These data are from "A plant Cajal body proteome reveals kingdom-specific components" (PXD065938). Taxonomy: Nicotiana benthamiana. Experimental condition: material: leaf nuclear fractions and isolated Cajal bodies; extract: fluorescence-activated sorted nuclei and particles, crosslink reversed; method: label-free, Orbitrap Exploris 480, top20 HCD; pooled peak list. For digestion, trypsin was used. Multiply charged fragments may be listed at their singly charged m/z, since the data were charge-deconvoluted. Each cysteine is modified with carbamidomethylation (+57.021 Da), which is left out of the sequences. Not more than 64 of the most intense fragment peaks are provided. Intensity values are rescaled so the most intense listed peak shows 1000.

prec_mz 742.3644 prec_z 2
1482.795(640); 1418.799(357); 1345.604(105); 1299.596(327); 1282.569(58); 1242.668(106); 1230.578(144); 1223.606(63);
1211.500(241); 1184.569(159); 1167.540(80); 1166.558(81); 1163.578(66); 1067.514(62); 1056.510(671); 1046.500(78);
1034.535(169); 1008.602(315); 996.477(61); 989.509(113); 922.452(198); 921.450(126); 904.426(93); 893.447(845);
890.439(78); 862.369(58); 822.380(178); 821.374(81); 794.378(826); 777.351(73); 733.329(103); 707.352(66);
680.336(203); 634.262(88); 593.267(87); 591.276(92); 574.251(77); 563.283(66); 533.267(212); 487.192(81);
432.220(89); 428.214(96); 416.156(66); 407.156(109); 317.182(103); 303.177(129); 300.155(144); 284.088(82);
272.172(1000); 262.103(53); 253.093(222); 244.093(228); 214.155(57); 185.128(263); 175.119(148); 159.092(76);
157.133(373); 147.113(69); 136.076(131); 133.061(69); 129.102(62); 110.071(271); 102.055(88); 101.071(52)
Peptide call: ALDQYVNFTEQR
Estimated probability: 99%
Formula: C65H98N18O22
Calculated monoisotopic mass: 1482.7103 Da
Error: +2.7 ppm
Cleavages seen: 10 of 11
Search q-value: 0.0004
Measured neutral mass: 1482.714 Da
Residues the ladder does not order: A1-L2
Ions assigned: y1 +R (175.119), y2 +Q (303.177), y3 +E (432.220), y4 +T (533.267), y5 +F (680.336), y6 +N (794.378), y7 +V (893.447), y8 +Y (1056.510), y9 +Q (1184.569), y10 +D (1299.596), b2 +AL (185.128), b3 +D (300.155), b4 +Q (428.214), b5 +Y (591.276), y6-NH3 (777.351), y9-H2O (1166.558), y9-NH3 (1167.540), y10-NH3 (1282.569), b5-NH3 (574.251), a2 (157.133), a5 (563.283), int. DQ (244.093), int. DQY (407.156), Q immonium (101.071), E immonium (102.055), Y immonium (136.076)